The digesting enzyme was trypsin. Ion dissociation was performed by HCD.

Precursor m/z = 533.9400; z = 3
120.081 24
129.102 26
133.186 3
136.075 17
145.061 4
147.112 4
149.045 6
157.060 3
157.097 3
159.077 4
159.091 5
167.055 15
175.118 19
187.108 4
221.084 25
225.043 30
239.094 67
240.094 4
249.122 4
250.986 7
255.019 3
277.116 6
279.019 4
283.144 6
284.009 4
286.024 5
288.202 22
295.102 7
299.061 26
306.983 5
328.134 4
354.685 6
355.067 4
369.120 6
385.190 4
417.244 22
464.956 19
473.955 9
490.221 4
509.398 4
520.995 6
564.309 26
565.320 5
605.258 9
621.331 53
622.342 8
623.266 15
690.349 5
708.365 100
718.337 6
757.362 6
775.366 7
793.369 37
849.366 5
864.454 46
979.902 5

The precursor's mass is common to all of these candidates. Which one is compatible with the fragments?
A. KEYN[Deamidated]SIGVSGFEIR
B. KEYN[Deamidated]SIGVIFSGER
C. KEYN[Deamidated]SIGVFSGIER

Result: A, KEYN[Deamidated]SIGVSGFEIR. Match counts for b and y ions: 10 for A, 6 for B and 7 for C.

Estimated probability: 0.90
Explained peaks: 120.081 [imm F], 129.102 [internal GV-CO], 136.075 [imm Y], 145.061 [internal SG], 157.097 [internal GV], 175.118 [y1], 187.108 [internal VS], 249.122 [internal FE-CO], 277.116 [internal FE], 288.202 [y2], 354.685 [y6(2+)], 417.244 [y3], 564.309 [y4], 605.258 [b5-H2O], 621.331 [y5], 623.266 [b5], 690.349 [y6-H2O], 708.365 [y6], 718.337 [b6-H2O], 775.366 [b7-H2O], 793.369 [b7], 864.454 [y8]